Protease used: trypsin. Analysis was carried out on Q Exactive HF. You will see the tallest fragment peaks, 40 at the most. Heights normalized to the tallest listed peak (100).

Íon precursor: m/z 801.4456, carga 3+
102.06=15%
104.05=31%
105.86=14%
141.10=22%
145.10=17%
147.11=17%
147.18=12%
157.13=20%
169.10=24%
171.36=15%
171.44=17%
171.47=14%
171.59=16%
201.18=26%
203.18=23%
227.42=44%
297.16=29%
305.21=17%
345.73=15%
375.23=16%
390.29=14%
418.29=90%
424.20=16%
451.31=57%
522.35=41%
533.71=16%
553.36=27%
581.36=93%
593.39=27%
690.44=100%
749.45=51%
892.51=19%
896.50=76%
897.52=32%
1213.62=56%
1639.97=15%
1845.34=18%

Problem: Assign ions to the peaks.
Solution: 451.31: y(1) | 522.35: y(2) | 593.39: y(3) | 690.44: y(4) | 345.73: y(4)^2 | 892.51: y(6) | 418.29: b(1) | 581.36: b(2) | 749.45: b(4) | 896.50: b(5) | 1213.62: b(8) | 390.29: a(1) | 553.36: a(2) | 141.10: int(PA-CO) | 169.10: int(PA) | 102.06: imm E | 104.05: imm M | 305.21: tag ion

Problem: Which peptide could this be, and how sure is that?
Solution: (itraq8)-LYPAFMEGIALSDPAAK(itraq8)
Est. probability: 99%

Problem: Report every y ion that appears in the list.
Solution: y1, y2, y3, y4 and y6.